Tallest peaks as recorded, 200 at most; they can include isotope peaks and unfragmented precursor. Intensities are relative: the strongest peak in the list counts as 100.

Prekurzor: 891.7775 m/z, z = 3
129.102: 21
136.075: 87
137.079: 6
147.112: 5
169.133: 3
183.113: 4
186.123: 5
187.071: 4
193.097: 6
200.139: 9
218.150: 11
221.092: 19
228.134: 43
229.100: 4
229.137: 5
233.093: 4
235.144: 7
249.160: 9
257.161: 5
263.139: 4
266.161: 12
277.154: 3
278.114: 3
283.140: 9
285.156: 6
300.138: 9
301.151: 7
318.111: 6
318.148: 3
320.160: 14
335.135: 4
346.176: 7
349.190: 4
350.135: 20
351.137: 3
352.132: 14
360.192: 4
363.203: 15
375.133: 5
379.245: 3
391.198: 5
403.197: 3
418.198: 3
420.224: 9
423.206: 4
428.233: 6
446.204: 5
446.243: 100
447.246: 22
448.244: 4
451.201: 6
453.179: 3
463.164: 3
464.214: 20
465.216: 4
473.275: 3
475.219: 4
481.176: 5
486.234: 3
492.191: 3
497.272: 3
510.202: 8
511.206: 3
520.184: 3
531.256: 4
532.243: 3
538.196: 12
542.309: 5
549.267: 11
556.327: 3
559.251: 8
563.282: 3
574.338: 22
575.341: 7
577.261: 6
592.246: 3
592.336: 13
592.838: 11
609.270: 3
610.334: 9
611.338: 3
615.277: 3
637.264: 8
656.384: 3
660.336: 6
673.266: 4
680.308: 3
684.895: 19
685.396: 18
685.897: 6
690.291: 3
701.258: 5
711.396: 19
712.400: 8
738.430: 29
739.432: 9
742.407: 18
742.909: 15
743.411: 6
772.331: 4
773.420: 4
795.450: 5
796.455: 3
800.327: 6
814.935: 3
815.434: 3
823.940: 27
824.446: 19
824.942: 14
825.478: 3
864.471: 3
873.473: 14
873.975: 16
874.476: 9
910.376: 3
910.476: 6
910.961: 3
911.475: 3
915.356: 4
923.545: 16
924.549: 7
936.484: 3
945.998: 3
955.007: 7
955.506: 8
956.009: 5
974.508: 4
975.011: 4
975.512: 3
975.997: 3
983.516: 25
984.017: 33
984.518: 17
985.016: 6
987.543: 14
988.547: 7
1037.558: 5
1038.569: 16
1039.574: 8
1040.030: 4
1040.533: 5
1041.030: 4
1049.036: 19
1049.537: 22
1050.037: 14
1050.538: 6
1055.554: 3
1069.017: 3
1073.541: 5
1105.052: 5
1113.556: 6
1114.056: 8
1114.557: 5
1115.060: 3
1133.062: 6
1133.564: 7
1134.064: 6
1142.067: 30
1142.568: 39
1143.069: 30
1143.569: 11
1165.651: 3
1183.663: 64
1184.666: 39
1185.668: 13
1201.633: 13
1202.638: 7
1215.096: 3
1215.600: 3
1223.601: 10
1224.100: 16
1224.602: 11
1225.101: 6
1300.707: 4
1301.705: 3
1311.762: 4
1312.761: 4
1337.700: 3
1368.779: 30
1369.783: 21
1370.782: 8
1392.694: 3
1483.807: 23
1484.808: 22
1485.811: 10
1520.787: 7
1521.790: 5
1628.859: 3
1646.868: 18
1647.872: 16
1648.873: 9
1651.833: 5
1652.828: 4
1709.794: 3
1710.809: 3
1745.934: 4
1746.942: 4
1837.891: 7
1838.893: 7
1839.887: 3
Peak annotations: 147.11 = y1, 218.15 = y2, 349.19 = y3, 446.24 = y4, 574.34 = y5, 711.40 = y6, 987.54 = y8, 1183.66 = y10, 592.34 = y10 2+, 1311.76 = y11, 656.38 = y11 2+, 1368.78 = y12, 684.90 = y12 2+, 1483.81 = y13, 742.41 = y13 2+, 1646.87 = y14, 823.94 = y14 2+, 1745.93 = y15, 873.47 = y15 2+, 955.01 = y16 2+, 983.52 = y17 2+, 1049.04 = y18 2+, 1113.56 = y19 2+, 1142.07 = y20 2+, 1223.60 = y21 2+, 228.13 = b3, 391.20 = b4, 577.26 = b6, 129.10 = y1-H2O, 428.23 = y4-H2O, 1105.05 = y19-NH3 2+, 1133.06 = y20-H2O 2+, 1215.10 = y21-NH3 2+, 559.25 = b6-H2O, 690.29 = b7-H2O, 910.38 = b9-H2O, 200.14 = a3, 363.20 = a4, 549.27 = a6, 186.12 = int(GK), 187.07 = int(GE), 193.10 = int(YG-CO), 221.09 = int(YG), 229.10 = int(PM), 235.14 = int(YV-CO), 249.16 = int(IY-CO), 263.14 = int(YV), 266.16 = int(HK), 277.15 = int(IY), 300.14 = int(PMA), 301.15 = int(N(deam)GK), 318.11 = int(GEM), 320.16 = int(GYV), 350.14 = int(YGE), 352.13 = int(MGY), 360.19 = int(PVY), 375.13 = int(GEMG), 379.25 = int(LHK), 451.20 = int(MGYV), 464.21 = int(YN(deam)GK), 473.28 = int(PVYL), 481.18 = int(YGEM), 542.31 = int(YLHK), 610.33 = int(PVYLH), 738.43 = int(PVYLHK), 136.08 = immonium Y, 137.08 = immonium Y isotope, 229.14 = b3 isotope, 351.14 = int(YGE) isotope, 447.25 = y4 isotope, 465.22 = int(YN(deam)GK) isotope, 575.34 = y5 isotope, 592.84 = y10 2+ isotope, 611.34 = int(PVYLH) isotope, 685.40 = y12 2+ isotope, 685.90 = y12 2+ 2nd isotope, 712.40 = y6 isotope, 739.43 = int(PVYLHK) isotope, 742.91 = y13 2+ isotope, 743.41 = y13 2+ 2nd isotope, 824.45 = y14 2+ isotope, 824.94 = y14 2+ 2nd isotope, 873.98 = y15 2+ isotope, 874.48 = y15 2+ 2nd isotope, 955.51 = y16 2+ isotope, 956.01 = y16 2+ 2nd isotope, 984.02 = y17 2+ isotope, 984.52 = y17 2+ 2nd isotope, 985.02 = y17 2+ 3rd isotope, 988.55 = y8 isotope, 1049.54 = y18 2+ isotope, 1050.04 = y18 2+ 2nd isotope, 1050.54 = y18 2+ 3rd isotope, 1114.06 = y19 2+ isotope, 1114.56 = y19 2+ 2nd isotope, 1115.06 = y19 2+ 3rd isotope, 1133.56 = y20-H2O 2+ isotope, 1134.06 = y20-H2O 2+ 2nd isotope, 1142.57 = y20 2+ isotope, 1143.07 = y20 2+ 2nd isotope, 1143.57 = y20 2+ 3rd isotope, 1184.67 = y10 isotope, 1185.67 = y10 2nd isotope, 1215.60 = y21-NH3 2+ isotope, 1224.10 = y21 2+ isotope, 1224.60 = y21 2+ 2nd isotope, 1225.10 = y21 2+ 3rd isotope, 1312.76 = y11 isotope, 1369.78 = y12 isotope, 1370.78 = y12 2nd isotope, 1484.81 = y13 isotope, 1485.81 = y13 2nd isotope, 1647.87 = y14 isotope, 1648.87 = y14 2nd isotope, 1746.94 = y15 isotope
Candidates:
* GGIYGEMGYVYN(deam)GKPVYLHKPMAK - 0.50
* GGLYGEMGYVYN(deam)GKPVYLHKPMAK - 0.50
The sequence fits with Ile and with Leu.
Neutral mass: 2672.311 Da

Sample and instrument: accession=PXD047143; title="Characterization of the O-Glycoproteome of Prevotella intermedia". organism=Prevotella intermedia ATCC 25611 = DSM 20706. Proteins were proteolysed with trypsin. Spectrometer: Orbitrap Fusion Lumos.